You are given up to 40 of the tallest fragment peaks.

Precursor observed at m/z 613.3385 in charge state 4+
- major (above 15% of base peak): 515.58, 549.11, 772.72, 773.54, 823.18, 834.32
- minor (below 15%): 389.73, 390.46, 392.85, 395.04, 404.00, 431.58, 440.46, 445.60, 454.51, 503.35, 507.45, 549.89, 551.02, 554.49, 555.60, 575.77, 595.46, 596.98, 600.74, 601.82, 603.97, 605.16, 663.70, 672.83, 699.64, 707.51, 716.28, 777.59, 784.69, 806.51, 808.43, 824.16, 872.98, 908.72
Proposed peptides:
#1 WAHQALVTPSDHPLLPLIWQK (confidence 90%)
Mods: none | Elemental formula: C117H176N30O28 | Calculated monoisotopic mass: 2449.3270 Da | Precursor mass error: -0.9 ppm | Matched intensity: 59% | Cleavages seen: 6 of 20 | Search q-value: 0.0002 | Species: Mus musculus | Observed mass: 2449.325 Da | Residues the ladder does not order: W1-L6, P9-D11, H12-L14, P16-K21
Peak annotations: 784.69 is y6 | 772.72 is y13^2 | 515.58 is y13^3 | 823.18 is y14^2 | 549.11 is y14^3 | 872.98 is y15^2 | 707.51 is b6 | 806.51 is b7 | 454.51 is b8^2 | 603.97 is b11^2 | 777.59 is b14^2 | 834.32 is b15^2

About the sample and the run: Sample source (organism): Mus musculus. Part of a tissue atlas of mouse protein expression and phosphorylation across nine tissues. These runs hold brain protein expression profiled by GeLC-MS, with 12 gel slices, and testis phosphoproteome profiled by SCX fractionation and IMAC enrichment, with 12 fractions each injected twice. Conditions of this sample: run type: fraction series; material: brain; extract: whole proteome, in-gel tryptic digest; fraction: 2. For digestion, trypsin was used. Fragmentation by CID; spectra measured on LTQ Orbitrap. Expect fragment mass errors of up to 0.5 m/z.